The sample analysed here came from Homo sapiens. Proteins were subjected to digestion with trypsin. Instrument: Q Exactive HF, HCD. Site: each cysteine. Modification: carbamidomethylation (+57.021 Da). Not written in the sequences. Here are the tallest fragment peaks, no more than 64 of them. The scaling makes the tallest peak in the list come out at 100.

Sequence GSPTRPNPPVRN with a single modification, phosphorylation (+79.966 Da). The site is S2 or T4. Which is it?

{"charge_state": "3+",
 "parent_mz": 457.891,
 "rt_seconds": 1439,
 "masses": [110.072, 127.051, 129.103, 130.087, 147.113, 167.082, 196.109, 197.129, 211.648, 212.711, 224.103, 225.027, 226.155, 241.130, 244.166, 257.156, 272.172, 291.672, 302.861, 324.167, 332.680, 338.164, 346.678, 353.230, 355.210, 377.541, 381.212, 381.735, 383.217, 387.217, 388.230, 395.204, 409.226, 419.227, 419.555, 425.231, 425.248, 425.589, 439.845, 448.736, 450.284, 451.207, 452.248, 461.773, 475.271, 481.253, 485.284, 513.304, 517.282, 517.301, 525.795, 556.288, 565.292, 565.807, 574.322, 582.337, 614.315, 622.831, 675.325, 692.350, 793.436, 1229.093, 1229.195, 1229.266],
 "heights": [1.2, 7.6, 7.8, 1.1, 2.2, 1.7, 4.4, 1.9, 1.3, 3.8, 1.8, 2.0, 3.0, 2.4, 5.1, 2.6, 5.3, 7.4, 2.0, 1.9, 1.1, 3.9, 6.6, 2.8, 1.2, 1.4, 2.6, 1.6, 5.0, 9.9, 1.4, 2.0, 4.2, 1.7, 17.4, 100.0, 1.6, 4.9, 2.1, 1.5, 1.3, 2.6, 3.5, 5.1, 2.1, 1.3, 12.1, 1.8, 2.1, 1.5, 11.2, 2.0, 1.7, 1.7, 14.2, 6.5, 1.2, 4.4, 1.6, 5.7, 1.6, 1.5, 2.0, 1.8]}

b2 at 225.027, y9^2 at 525.795 and y10^2 at 574.322 can be explained by S2 but not by T4. The peptide is GS(ph)PTRPNPPVRN; the site is S2.

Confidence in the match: 99%
Peaks accounted for: 388.230 y3, 485.284 y4, 582.337 y5, 291.672 y5^2, 793.436 y7, 475.271 y8^2, 525.795 y9^2, 574.322 y10^2, 383.217 y10^3, 225.027 b2, 517.282 y9-NH3^2, 565.807 y10-NH3^2, 127.051 b2-H3PO4, 224.103 b3-H3PO4, 481.253 b5-H3PO4, 241.130 b5-H3PO4^2, 692.350 b7-H3PO4, 346.678 b7-H3PO4^2, 395.204 b8-H3PO4^2, 425.231 prec-H3PO4^3, 197.129 int. PV, 353.230 int. PVR, 355.210 int. PTR, 450.284 int. PPVR